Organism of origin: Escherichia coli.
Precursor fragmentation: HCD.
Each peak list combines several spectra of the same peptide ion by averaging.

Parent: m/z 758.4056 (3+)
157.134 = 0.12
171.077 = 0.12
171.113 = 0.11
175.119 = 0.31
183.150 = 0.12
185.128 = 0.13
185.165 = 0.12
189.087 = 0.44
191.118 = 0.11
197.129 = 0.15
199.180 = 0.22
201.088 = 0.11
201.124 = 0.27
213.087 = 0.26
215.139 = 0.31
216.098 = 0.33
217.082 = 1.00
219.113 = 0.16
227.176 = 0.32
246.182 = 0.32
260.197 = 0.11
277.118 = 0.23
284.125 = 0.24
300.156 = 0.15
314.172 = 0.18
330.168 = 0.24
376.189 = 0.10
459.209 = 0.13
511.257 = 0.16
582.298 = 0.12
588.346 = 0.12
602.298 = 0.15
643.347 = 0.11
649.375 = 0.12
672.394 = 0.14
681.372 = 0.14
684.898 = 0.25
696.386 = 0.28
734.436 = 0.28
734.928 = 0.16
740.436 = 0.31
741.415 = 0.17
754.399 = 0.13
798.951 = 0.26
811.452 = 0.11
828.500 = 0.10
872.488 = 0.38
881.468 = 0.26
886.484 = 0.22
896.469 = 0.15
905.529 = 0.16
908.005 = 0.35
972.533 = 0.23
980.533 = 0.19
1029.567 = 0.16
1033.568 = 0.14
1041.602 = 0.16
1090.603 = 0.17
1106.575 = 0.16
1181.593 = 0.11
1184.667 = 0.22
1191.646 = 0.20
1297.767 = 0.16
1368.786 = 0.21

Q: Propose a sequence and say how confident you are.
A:
  SELEAFEVALE(+14.02)NVRPTVEVK - 0.99

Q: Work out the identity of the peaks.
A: 246.182: y2 +VK; 672.394: y6; 828.500: y7 +R; 1041.602: y9 +NV; 1184.667: y10 +E(+14.02); 1297.767: y11 +L; 649.375: y11++; 1368.786: y12 +A; 684.898: y12++; 734.436: y13++ +V; 798.951: y14++ +E; 872.488: y15++ +F; 908.005: y16++ +A; 972.533: y17++ +E; 217.082: b2 +SE; 330.168: b3 +L; 459.209: b4 +E; 189.087: a2; 300.156: internal EVA; 314.172: internal LEA; 376.189: internal FEV; 734.928: y13++ M+1